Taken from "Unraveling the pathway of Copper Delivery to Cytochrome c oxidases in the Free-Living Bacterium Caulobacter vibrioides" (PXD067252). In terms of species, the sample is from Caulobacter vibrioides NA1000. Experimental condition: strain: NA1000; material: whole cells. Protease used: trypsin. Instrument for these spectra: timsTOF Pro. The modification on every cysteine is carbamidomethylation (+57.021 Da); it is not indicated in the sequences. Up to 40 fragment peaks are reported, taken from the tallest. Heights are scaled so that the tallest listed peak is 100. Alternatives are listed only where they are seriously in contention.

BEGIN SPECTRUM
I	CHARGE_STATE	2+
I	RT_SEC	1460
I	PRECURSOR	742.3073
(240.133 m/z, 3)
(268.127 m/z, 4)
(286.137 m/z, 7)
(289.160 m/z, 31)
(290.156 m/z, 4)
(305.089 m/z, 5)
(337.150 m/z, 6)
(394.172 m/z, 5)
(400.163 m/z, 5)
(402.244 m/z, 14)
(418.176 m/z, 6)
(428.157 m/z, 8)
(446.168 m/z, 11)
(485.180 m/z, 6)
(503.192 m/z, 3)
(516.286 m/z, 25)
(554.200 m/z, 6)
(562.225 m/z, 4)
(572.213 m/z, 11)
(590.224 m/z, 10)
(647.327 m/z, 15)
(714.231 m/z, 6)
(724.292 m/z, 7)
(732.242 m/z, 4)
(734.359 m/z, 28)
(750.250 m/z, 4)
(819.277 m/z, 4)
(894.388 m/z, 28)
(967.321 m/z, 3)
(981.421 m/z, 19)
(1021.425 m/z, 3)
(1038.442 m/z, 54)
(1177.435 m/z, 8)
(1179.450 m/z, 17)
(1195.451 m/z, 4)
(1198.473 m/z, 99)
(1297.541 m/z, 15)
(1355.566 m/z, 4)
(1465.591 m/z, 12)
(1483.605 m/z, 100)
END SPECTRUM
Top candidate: EGVCGSCSMNIGGR - 0.99
PTMs: only the fixed ones | Protein match: Succinate dehydrogenase iron-sulfur subunit (CCNA_03641, A0A0H3CC40)
Fragment annotation:
m/z 289.160: y3+
m/z 402.244: y4+
m/z 516.286: y5+
m/z 647.327: y6+
m/z 734.359: y7+
m/z 894.388: y8+
m/z 981.421: y9+
m/z 1038.442: y10+
m/z 1198.473: y11+
m/z 1297.541: y12+
m/z 286.137: b3+
m/z 446.168: b4+
m/z 503.192: b5+
m/z 590.224: b6+
m/z 750.250: b7+
m/z 1195.451: b11+
m/z 1021.425: y10-NH3+
m/z 268.127: b3-H2O+
m/z 428.157: b4-H2O+
m/z 485.180: b5-H2O+
m/z 572.213: b6-H2O+
m/z 732.242: b7-H2O+
m/z 819.277: b8-H2O+
m/z 1177.435: b11-H2O+
m/z 418.176: a4+
m/z 562.225: a6+
m/z 1483.605: precursor+
m/z 305.089: int CGS